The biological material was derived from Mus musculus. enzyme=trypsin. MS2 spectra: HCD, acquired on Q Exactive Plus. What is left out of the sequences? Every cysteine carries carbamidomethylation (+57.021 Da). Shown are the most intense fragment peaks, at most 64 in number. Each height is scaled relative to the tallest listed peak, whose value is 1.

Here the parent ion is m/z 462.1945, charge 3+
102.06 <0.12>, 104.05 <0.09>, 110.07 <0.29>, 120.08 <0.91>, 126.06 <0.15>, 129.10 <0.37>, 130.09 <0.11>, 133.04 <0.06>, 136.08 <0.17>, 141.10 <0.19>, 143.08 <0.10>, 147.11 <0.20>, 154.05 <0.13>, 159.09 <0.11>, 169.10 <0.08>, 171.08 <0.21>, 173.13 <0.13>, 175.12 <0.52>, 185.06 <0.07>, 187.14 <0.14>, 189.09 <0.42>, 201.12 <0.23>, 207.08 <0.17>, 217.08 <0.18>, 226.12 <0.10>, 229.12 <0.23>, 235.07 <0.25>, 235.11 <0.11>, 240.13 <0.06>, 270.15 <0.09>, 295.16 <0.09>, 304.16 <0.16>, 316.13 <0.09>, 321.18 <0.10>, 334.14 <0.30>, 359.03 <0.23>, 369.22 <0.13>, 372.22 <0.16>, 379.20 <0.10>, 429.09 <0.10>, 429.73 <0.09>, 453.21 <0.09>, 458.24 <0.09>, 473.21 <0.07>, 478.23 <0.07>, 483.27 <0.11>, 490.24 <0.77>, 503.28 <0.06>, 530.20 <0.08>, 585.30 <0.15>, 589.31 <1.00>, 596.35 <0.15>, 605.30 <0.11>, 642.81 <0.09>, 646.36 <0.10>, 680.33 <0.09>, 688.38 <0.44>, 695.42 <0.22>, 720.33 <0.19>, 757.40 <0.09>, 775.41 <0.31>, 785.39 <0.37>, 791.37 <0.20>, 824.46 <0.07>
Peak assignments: y1+ +K 147.11 | y3+ +SS 321.18 | y4+ +H 458.24 | y5+ +F 605.30 | y6+ +D 720.33 | y7+ +A 791.37 | b2+ +SE 217.08 | y1-H2O+ 129.10 | y1-NH3+ 130.09 | a2+ 189.09 | imm E 102.06 | imm H 110.07 | imm F 120.08
ID: SEDDFADFHSSK
Probability correct: 99%
Modified residues: none
Elemental formula: C59H81N15O24
Mass error: +2.7 ppm
Bonds covered: 7 of 11
Source protein: Synergin gamma (Synrg, Q5SV85)
Species: Mus musculus
Observed mass: 1383.562 Da
Order not fixed by the main ion series: S1-E2, D3-F5